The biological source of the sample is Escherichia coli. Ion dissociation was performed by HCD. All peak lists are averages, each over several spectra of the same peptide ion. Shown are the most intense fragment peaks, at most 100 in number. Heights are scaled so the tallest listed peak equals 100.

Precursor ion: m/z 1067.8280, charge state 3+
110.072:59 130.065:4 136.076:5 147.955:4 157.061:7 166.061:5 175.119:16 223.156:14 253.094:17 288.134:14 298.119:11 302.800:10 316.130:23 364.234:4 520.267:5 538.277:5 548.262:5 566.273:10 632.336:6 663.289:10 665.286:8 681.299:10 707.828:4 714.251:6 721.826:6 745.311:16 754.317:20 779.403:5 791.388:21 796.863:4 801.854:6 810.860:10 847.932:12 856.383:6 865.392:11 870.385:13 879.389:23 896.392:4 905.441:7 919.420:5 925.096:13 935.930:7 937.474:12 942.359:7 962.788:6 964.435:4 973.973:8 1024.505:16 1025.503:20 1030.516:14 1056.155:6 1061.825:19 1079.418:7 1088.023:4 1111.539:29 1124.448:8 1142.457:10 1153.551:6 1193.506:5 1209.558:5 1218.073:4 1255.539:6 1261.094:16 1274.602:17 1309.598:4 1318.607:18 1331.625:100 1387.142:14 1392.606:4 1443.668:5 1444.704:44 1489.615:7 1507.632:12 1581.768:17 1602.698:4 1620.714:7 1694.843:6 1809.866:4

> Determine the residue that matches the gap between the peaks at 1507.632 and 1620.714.
Peak-to-peak difference 113.082; matches leucine or isoleucine (L/I), residue mass 113.084.

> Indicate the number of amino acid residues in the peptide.
Residues: 27.

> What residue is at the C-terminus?
R, arginine.

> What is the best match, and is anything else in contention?
* EWLHDSQMDLHDIHIGYSSGTFSLQER (high, 99%)

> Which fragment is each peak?
175.119: y1 +R
632.336: y5
779.403: y6 +F
937.474: y8 +GT
1024.505: y9 +S
1111.539: y10 +S
1274.602: y11 +Y
1331.625: y12 +G
1444.704: y13 +I
1581.768: y14 +H
791.388: y14++
1694.843: y15 +I
847.932: y15++
1809.866: y16 +D
905.441: y16++
973.973: y17++ +H
1030.516: y18++ +L
1088.023: y19++ +D
1153.551: y20++ +M
1261.094: y22++ +SQ
1318.607: y23++ +D
1387.142: y24++ +H
925.096: y24+++
1443.668: y25++ +L
962.788: y25+++
316.130: b2 +EW
566.273: b4 +LH
681.299: b5 +D
896.392: b7 +SQ
1142.457: b9 +MD
1255.539: b10 +L
1392.606: b11 +H
1507.632: b12 +D
754.317: b12++
1620.714: b13 +I
810.860: b13++
879.389: b14++ +H
935.930: b15++ +I
964.435: b16++ +G
1309.598: y23-H2O++
298.119: b2-H2O
548.262: b4-H2O
663.289: b5-H2O
1124.448: b9-H2O
1489.615: b12-H2O
745.311: b12-H2O++
1602.698: b13-H2O
801.854: b13-H2O++
870.385: b14-H2O++
288.134: a2
538.277: a4
1061.825: parent-H2O+++
253.094: HD internal
364.234: IHI internal
110.072: imm(H)
136.076: imm(Y)
1025.503: y9 M+1